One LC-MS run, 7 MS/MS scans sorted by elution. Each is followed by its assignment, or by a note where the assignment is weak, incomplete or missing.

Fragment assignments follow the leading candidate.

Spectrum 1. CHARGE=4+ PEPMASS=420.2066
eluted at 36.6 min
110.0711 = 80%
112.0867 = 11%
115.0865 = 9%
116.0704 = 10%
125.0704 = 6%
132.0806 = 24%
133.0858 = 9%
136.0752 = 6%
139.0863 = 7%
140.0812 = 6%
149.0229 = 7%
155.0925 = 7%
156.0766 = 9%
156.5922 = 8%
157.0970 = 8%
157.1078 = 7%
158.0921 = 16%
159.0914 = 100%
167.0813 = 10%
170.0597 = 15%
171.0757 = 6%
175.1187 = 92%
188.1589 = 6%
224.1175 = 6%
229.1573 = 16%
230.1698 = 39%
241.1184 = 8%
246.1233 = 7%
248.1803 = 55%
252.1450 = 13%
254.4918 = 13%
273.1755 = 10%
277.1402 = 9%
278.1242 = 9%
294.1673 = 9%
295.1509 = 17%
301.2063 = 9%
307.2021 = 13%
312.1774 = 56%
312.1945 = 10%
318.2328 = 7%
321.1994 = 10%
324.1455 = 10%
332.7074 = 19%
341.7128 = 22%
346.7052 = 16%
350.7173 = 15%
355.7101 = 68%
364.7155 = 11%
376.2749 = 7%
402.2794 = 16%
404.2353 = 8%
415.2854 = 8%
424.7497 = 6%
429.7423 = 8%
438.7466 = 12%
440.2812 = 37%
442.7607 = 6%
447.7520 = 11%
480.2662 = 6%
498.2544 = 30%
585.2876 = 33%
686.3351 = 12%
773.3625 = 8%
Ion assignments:
- y1, 175.1187
- y2, 312.1774
- y2++, 156.5922
- y3, 498.2544
- y4, 585.2876
- y5, 686.3351
- y6, 773.3625
- b1, 301.2063
- b2++, 229.1573
- b4++, 321.1994
- y1-H2O, 157.1078
- y1-NH3, 158.0921
- y2-H2O, 294.1673
- y2-NH3, 295.1509
- y3-NH3++, 241.1184
- b2-NH3, 440.2812
- b4-H2O++, 312.1945
- b5-H3PO4++, 355.7101
- b6-H3PO4++, 404.2353
- b7-H3PO4++, 447.7520
- int WH, 324.1455
- imm H, 110.0711
- imm R-NH3, 112.0867
- imm W, 159.0914
- tag ion, 230.1698
Hits: {"(tmt)-ARPSS(ph)PSTSWHR": "75%", "(tmt)-ARPS(ph)SPSTSWHR": "25%"}
Positional isomers that this scan does not fully resolve.
Observed mass: 1676.797 Da

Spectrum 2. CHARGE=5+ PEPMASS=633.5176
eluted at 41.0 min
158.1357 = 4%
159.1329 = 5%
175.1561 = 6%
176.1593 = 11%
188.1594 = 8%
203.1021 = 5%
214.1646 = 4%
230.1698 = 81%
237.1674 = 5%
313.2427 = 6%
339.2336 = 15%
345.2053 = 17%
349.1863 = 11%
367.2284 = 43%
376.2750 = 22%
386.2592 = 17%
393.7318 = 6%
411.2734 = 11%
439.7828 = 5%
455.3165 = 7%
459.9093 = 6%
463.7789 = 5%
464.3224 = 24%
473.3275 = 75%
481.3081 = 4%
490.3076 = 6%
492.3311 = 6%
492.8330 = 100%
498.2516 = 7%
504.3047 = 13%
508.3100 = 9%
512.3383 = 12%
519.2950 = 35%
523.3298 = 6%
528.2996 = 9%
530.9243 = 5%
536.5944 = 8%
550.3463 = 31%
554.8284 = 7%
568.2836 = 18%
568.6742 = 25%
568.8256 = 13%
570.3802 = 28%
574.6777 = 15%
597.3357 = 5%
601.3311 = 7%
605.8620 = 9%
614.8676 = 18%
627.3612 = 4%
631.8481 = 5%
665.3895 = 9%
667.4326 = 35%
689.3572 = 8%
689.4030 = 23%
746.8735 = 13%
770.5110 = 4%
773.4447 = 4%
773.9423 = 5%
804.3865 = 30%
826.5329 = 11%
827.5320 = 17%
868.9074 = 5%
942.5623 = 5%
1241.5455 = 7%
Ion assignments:
- y1, 376.2750
- y2, 473.3275
- y2++, 237.1674
- y4++, 464.3224
- y5++, 492.8330
- y6++, 550.3463
- y7++, 614.8676
- y8++, 665.3895
- b1, 367.2284
- b3++, 411.2734
- b4++, 439.7828
- b5++, 504.3047
- b6++, 568.8256
- b7++, 597.3357
- y2-H2O, 455.3165
- y7-H2O++, 605.8620
- b8-H3PO4++, 631.8481
- b9-H3PO4++, 689.3572
- b10-H3PO4++, 746.8735
- b11-H3PO4++, 804.3865
- b12-H3PO4++, 868.9074
- a1, 339.2336
- int PK(tmt)G, 512.3383
- int N(deam)GPK(tmt), 627.3612
- tag ion, 230.1698
Hits: {"(tmt)-HPK(tmt)GEEGS(ph)DDDETEN(deam)GPK(tmt)PK(tmt)": "90%"}
Matched intensity: 58%; Backbone bonds with an ion: 13 of 19; Observed mass: 3162.552 Da; Order not fixed by the main ion series: P2-K3, S8-E12, P17-K18

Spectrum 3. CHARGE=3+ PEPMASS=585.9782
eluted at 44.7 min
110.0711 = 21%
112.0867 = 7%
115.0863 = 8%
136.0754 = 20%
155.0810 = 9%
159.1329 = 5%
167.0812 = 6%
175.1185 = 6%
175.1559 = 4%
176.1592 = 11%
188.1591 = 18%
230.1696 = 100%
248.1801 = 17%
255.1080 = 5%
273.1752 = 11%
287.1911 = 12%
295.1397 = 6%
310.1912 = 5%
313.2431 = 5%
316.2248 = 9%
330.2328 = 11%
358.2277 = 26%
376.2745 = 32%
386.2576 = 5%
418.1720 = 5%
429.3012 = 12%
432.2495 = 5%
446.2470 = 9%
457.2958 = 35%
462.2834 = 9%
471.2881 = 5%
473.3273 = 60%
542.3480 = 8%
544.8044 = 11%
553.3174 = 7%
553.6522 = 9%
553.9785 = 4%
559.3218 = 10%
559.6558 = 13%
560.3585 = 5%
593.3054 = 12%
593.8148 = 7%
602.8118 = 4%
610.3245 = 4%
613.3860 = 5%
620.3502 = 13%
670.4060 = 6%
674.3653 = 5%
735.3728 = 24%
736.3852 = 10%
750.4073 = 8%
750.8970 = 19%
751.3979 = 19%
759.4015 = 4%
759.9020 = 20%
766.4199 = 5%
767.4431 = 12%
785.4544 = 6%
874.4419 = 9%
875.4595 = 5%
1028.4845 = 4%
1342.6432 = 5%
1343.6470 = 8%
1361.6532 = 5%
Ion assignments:
- y1, 376.2745
- y2, 473.3273
- b1, 287.1911
- b2, 358.2277
- b3, 457.2958
- b6++, 446.2470
- y3-H3PO4, 542.3480
- y4-H3PO4, 613.3860
- y5-H3PO4, 670.4060
- y7-H3PO4++, 462.2834
- a2, 330.2328
- a3, 429.3012
- p-H3PO4+++, 553.3174
- imm R-NH3, 112.0867
- imm Y, 136.0754
- tag ion, 230.1696
- p-H3PO4+++ isotope, 553.6522
Hits: {"(tmt)-GAVYDRPGAS(ph)PK(tmt)": "99%"}
Matched intensity: 47%; Backbone bonds with an ion: 6 of 11; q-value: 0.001; Observed mass: 1754.913 Da; Order not fixed by the main ion series: Y4-R6, P7-S10

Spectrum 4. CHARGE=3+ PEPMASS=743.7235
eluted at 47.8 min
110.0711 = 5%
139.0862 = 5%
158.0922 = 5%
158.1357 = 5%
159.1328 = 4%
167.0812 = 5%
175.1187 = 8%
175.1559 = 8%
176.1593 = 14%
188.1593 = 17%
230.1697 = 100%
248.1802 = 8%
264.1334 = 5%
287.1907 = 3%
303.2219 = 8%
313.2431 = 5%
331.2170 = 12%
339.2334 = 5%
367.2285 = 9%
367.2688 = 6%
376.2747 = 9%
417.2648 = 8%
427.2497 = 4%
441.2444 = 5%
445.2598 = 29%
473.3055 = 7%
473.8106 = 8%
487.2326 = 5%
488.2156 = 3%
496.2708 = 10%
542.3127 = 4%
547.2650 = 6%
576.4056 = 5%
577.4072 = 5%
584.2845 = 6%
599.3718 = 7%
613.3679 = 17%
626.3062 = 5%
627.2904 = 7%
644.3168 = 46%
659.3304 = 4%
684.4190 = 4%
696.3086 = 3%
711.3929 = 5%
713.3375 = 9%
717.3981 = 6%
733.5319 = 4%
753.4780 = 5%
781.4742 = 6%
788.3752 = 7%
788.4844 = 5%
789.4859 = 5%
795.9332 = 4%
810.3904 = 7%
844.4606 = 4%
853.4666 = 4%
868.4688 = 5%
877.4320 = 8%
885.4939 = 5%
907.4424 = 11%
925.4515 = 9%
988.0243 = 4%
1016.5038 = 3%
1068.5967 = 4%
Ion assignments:
- y1, 376.2747
- y2, 733.5319
- y2++, 367.2688
- y4++, 473.3055
- b1, 367.2285
- b2, 496.2708
- b3, 659.3304
- b4, 788.3752
- a1, 339.2334
- imm H, 110.0711
- tag ion, 230.1697
- y4++ isotope, 473.8106
Hits: {"(tmt)-HEYELNST(ph)PDK(tmt)K(tmt) picked at isotope +1": "50%", "(tmt)-HEYELNS(ph)TPDK(tmt)K(tmt) picked at isotope +1": "20%"}
Positional isomers that this scan does not fully resolve.
Observed mass: 2228.149 Da (M+1 peak)

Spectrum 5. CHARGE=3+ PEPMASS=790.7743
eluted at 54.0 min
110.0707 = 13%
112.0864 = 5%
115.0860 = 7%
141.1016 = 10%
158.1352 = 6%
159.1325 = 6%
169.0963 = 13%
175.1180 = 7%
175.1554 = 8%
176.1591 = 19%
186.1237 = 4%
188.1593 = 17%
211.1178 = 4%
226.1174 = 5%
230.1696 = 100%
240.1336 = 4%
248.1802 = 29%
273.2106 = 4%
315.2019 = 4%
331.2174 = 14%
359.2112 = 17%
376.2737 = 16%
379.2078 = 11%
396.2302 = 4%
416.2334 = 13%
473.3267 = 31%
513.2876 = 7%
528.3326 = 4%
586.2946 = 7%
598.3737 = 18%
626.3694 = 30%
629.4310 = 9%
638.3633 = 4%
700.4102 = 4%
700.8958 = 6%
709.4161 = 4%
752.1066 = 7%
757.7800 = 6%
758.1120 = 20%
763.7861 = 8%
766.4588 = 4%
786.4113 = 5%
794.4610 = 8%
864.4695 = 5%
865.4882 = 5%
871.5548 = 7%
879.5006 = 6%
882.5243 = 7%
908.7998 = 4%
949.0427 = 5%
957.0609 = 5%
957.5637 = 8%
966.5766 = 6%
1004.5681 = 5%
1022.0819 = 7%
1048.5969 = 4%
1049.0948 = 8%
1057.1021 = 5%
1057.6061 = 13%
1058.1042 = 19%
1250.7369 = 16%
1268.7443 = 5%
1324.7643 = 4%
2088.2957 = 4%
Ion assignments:
- y1, 376.2737
- y2, 473.3267
- y3, 629.4310
- y5, 871.5548
- b1, 359.2112
- b2, 416.2334
- b3, 513.2876
- b4, 626.3694
- b6, 794.4610
- b7, 865.4882
- y10-H3PO4, 1250.7369
- y17-H3PO4++, 957.0609
- b8-NH3, 1004.5681
- b13-H3PO4++, 700.8958
- a1, 331.2174
- a4, 598.3737
- a6, 766.4588
- p-H3PO4+++, 757.7800
- int PAG, 226.1174
- int PAA, 240.1336
- imm R-NH3, 112.0864
- tag ion, 230.1696
- p-H3PO4+++ isotope, 758.1120
- y17-H3PO4++ isotope, 957.5637
Hits: {"(tmt)-EGPLPAARPAGAT(ph)LERPK(tmt) picked at isotope +1": "99%"}
Matched intensity: 54%; Backbone bonds with an ion: 10 of 17; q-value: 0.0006; Observed mass: 2369.301 Da (M+1 peak); Order not fixed by the main ion series: P5-A6, R8-T13, L14-E15

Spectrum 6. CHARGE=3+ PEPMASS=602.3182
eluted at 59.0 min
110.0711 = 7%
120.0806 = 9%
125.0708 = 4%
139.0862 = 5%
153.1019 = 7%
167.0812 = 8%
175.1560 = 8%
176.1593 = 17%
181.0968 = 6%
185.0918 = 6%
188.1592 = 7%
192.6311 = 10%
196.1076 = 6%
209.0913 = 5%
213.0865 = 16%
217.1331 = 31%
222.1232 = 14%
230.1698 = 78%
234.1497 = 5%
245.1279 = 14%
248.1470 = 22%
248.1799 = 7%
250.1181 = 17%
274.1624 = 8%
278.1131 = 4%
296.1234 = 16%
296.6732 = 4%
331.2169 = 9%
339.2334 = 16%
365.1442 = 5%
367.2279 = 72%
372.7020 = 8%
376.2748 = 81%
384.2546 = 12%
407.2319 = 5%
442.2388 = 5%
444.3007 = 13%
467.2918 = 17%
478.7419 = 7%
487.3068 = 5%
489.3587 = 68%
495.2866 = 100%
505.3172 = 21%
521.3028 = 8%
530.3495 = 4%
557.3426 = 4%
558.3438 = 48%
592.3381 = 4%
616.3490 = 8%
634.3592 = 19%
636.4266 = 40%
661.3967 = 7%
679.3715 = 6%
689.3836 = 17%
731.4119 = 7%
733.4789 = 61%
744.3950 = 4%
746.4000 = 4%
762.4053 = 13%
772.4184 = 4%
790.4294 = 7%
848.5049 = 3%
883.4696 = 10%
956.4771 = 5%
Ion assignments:
- y1, 376.2748
- y2, 489.3587
- y3, 636.4266
- y4, 733.4789
- y5, 848.5049
- b1, 367.2279
- b2, 495.2866
- b2++, 248.1470
- b3, 592.3381
- b3++, 296.6732
- b4, 679.3715
- b5-H3PO4, 762.4053
- a1, 339.2334
- a2, 467.2918
- int PS-H2O, 167.0812
- int PS, 185.0918
- int PD, 213.0865
- int PF-CO, 217.1331
- int PF, 245.1279
- imm H, 110.0711
- imm F, 120.0806
- tag ion, 230.1698
Hits: {"(tmt)-HQPST(ph)PDPFLK(tmt)": "95%"}
Matched intensity: 63%; Backbone bonds with an ion: 9 of 10; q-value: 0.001; Observed mass: 1803.933 Da; Order not fixed by the main ion series: T5-P6

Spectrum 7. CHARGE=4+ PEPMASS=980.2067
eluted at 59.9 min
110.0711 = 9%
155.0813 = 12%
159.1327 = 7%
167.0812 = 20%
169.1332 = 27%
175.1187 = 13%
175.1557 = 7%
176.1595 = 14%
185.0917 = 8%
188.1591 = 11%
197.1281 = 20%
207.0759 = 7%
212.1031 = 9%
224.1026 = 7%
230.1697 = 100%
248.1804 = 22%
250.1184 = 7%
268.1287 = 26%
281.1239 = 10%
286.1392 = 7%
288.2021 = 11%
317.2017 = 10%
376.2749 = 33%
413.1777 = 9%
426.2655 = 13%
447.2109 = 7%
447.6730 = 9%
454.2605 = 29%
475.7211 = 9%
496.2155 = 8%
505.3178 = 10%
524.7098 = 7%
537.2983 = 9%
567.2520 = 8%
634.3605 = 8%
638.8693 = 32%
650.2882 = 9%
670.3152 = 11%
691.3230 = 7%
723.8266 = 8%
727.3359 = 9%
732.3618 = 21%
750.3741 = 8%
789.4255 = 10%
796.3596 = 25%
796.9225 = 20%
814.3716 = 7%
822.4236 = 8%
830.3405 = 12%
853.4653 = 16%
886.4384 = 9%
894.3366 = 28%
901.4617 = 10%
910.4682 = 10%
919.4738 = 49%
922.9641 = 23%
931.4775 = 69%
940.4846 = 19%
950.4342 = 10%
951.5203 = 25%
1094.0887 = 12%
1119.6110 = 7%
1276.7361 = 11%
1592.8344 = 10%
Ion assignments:
- y1, 376.2749
- y2, 505.3178
- y3, 634.3605
- y5, 822.4236
- y6, 919.4738
- y7, 1276.7361
- y7++, 638.8693
- y11, 1592.8344
- y11++, 796.9225
- y12++, 853.4653
- y14++, 951.5203
- y17++, 1094.0887
- b1, 317.2017
- b2, 454.2605
- y6-H2O, 901.4617
- b3-CH4SO, 537.2983
- b4-H3PO4, 670.3152
- b5-H3PO4, 727.3359
- b6-H3PO4, 894.3366
- b6-H3PO4++, 447.6730
- b8-H3PO4++, 524.7098
- a2, 426.2655
- int GPG, 212.1031
- int PST-H2O, 268.1287
- int PST, 286.1392
- int PGGSN, 413.1777
- imm H, 110.0711
- tag ion, 230.1697
Hits: {"(tmt)-SHM(ox)S(ph)GS(ph)PGPGGSNTAPSTPVIGGSDK(tmt)PGMEEK(tmt) picked at isotope +1": "80%", "(tmt)-SHM(ox)S(ph)GS(ph)PGPGGSN(deam)TAPSTPVIGGSDK(tmt)PGMEEK(tmt)": "15%"}
The extra dalton could be deamidation or an isotope peak.
Observed mass: 3916.798 Da (M+1 peak)

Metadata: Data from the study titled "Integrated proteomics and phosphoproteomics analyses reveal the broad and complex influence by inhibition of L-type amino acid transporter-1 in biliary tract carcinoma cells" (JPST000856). In terms of species, the sample is from Homo sapiens. The sample: strain: KKU-100; material: biliary tract cancer cells; extract: IMAC phosphopeptide enrichment. The peptides come from proteins digested with trypsin. Source instrument: Q Exactive.